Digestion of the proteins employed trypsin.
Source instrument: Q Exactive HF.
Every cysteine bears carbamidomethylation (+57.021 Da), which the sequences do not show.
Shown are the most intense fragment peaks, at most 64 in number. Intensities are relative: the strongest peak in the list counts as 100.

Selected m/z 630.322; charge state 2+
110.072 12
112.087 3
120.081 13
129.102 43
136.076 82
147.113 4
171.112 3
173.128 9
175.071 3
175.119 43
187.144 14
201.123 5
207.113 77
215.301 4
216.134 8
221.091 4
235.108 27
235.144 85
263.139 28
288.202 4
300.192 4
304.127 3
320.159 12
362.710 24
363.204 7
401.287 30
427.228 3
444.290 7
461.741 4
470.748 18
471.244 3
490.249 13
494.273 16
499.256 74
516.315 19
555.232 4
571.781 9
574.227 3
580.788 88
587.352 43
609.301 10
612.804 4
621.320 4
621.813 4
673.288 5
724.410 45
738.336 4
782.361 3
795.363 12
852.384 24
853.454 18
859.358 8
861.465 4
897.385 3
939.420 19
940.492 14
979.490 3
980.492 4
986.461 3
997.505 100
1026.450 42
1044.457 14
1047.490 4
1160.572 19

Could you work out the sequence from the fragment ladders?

Precursor m/z 630.322 at 2+ works out to 1258.629 Da neutral mass.

y-ion ladder, read starting at the C-terminus, from H2O plus a proton (19.018):
y1 175.119: +156.101 = R
y2 288.202: +113.083 = L/I
y3 401.287: +113.085 = L/I
y4 516.315: +115.028 = D
y5 587.352: +71.037 = A
y6 724.410: +137.058 = H
y7 853.454: +129.044 = E
y8 940.492: +87.038 = S
y9 997.505: +57.013 = G
y10 1160.572: +163.067 = Y
From the final y ion to the whole peptide (MH+): 99.06 = V

b series, N-terminal residue first, counted from a proton (1.007):
b2 263.139: +262.132 = a mass that would fit V + Y
b3 320.159: +57.020 = G
b ion 673.288: +353.129 = an open gap
b ion 859.358: +186.070 = a mass that would fit W, or A + D, or E + G
MH+ minus water minus the last b ion: 382.27 = an open gap

The sequence assigned to this spectrum is VYGSEHADILR, and its computed mass is 1258.631 Da. Caveat: nothing in these steps tells L from I.

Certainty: high, 99%
Ions assigned: 997.505 is y9, 580.788 is y10²⁺, 235.144 is a2, 136.076 is Y immonium, 499.256 is y9²⁺, 724.410 is y6, 175.119 is y1, 587.352 is y5, 401.287 is y3, 263.139 is b2, 362.710 is y6²⁺, 516.315 is y4, 1160.572 is y10, 470.748 is y8²⁺, 853.454 is y7, 940.492 is y8, 490.249 is y9-H2O²⁺, 320.159 is b3, 110.072 is H immonium, 571.781 is y10-H2O²⁺, 859.358 is b8, 673.288 is b6, 461.741 is y8-H2O²⁺, 621.813 is prec-NH3²⁺, 621.320 is prec-H2O²⁺, 221.091 is internal-YG, 288.202 is y2, 427.228 is y7²⁺, 979.490 is y9-H2O, 112.087 is R-NH3 immonium
Another precursor seems to contribute: SFSSGGEDGYVR, charge 2, m/z 630.78; its peaks: 235.108 is b2, 494.273 is y4, 609.301 is y5, 795.363 is y7, 852.384 is y8, 939.420 is y9, 1026.450 is y10